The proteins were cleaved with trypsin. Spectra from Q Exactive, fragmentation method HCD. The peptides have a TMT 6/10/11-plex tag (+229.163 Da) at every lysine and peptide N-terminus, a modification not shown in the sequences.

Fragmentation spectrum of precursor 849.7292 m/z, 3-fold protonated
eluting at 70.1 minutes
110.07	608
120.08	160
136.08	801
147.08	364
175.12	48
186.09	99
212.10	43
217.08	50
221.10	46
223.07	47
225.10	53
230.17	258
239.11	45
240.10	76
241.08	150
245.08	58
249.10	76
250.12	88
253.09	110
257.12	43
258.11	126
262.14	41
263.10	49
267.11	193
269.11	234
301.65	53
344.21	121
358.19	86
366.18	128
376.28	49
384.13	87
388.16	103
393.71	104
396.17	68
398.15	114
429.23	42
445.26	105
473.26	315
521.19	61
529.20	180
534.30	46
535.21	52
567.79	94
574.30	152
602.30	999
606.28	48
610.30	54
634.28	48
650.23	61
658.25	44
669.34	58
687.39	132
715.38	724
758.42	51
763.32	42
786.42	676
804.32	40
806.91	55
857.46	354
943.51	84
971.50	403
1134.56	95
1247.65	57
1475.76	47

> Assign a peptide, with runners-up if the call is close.
NEELAANYLLDHMHEFDEQ
Confidence: high
Next best: none close

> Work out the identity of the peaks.
110.07 Imm-H
120.08 Imm-F
136.08 Imm-Y
147.08 y1+
186.09 int(AN)
217.08 int(DE-CO)
225.10 int(DH-CO)
230.17 cleaved tag
239.11 int(HE-CO)
245.08 int(DE)
249.10 int(HE-H2O)
253.09 int(DH)
257.12 int(AAN)
258.11 y2-H2O+
263.10 int(FD)
267.11 int(HE)
269.11 int(HM)
344.21 b1+
366.18 int(LDH)
384.13 int(DHM)
398.15 int(MHE)
445.26 a2+
473.26 b2+
521.19 y4-NH3+
529.20 int(HEFD)
535.21 int(HMHE)
574.30 a3+
602.30 b3+
650.23 y5-NH3+
687.39 a4+
715.38 b4+
758.42 a5+
786.42 b5+
804.32 y6+
806.91 b12++
857.46 b6+
943.51 a7+
971.50 b7+
1134.56 b8+
1247.65 b9+
1475.76 b11+

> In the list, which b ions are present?
b1, b2, b3, b4, b5, b6, b7, b8, b9, b11 and b12.

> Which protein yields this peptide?
Ubiquitin receptor RAD23 (KIW84_066126, A0A9D4WIP7, Pisum sativum), residues 390 to 408.

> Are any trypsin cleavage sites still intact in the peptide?
None present.

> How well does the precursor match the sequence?
Calc. m/z 849.7268, error +2.8 ppm.